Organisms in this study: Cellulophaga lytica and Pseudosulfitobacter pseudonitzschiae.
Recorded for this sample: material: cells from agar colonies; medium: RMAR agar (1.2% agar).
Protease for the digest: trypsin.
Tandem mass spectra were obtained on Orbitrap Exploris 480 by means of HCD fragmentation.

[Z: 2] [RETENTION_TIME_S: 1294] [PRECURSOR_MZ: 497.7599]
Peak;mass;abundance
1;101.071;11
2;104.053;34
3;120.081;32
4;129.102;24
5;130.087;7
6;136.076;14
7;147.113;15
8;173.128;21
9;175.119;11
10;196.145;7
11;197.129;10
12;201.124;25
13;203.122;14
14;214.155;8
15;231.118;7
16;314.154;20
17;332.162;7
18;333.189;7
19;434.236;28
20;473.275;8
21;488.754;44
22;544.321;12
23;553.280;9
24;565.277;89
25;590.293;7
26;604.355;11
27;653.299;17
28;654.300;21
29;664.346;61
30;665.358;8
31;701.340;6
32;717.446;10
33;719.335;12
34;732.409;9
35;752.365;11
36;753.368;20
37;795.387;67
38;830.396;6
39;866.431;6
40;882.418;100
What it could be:
  KAENFVMR [0.95]
Mods: none
Chemical formula: C43H71N13O12S
Calculated mass: 993.5066 Da
Mass error: -1.3 ppm
Explained intensity: 24%
Protein: Aminopeptidase (Celly_1041, F0RER5)
Protein positions: 81-88
Protein's organism: Cellulophaga lytica
Observed mass: 993.505 Da
Stretches of unproven order: E3-F5, V6-M7
Annotated peaks: 175.119 is y1 | 795.387 is y6 | 866.431 is y7 | 590.293 is b5 | 488.754 is prec-H2O^2 | 104.053 is immonium M | 120.081 is immonium F